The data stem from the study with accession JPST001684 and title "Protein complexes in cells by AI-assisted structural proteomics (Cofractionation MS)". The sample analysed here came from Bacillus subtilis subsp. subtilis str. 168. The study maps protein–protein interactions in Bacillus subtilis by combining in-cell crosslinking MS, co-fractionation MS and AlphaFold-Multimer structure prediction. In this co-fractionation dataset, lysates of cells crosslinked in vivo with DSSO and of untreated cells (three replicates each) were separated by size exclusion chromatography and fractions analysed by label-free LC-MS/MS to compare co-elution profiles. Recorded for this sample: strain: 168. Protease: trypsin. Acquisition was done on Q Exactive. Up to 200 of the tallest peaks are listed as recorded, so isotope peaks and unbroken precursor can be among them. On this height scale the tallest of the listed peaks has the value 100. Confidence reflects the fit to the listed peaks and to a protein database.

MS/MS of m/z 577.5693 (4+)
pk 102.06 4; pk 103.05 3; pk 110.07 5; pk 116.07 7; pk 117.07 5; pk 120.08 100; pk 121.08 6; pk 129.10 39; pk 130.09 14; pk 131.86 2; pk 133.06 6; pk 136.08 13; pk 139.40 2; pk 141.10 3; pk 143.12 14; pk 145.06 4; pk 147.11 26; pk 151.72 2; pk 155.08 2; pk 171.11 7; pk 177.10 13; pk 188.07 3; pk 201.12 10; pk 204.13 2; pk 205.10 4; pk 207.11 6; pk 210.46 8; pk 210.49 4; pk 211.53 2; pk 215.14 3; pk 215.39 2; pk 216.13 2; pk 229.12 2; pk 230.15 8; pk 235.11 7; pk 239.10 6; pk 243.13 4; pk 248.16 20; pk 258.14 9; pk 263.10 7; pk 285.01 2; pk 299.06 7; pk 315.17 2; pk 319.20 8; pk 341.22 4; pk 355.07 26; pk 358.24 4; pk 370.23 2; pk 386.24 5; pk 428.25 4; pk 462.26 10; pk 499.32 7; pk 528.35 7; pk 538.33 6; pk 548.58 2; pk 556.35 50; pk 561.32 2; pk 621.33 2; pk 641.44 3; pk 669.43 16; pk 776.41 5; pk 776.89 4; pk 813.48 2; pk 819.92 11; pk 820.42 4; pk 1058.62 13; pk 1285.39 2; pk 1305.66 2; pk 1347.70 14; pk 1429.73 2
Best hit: KSGLLGISGFSSDLRDIVE[Methyl]ATK - 0.90
Mods: methylation on E19 | Molecular formula: C101H171N27O34 | Calculated monoisotopic mass: 2306.2482 Da | Error: -0.0 ppm | Matched intensity: 78% | Bond coverage: 14 of 21 | Source protein: Acetate kinase (ackA, P37877)
Annotation: 120.08 immonium F, 556.35 b6, 129.10 y1-H2O, 147.11 y1, 248.16 y2, 669.43 b7, 1347.70 y12, 130.09 y1-NH3, 143.12 GL-CO internal, 177.10 GF-CO internal, 1058.62 y9, 819.92 y15 2+, 201.12 IS internal, 462.26 y4, 258.14 SGL internal, 319.20 y3, 230.15 y2-H2O, 235.11 FS internal, 499.32 b5, 171.11 GL internal, 116.07 y2-NH3 2+, 528.35 a6, 207.11 FS-CO internal, 121.08 immonium F isotope, 538.33 b6-H2O, 386.24 b4, 117.07 SG-CO internal, 776.41 y14 2+, 820.42 y15 2+ isotope, 341.22 GLLG internal, 205.10 GF internal, 358.24 a4, 145.06 SG internal, 243.13 VE[Methyl] internal, 215.14 VE[Methyl]-CO internal, 229.12 DL internal, 216.13 b2, 813.48 b9, 561.32 y5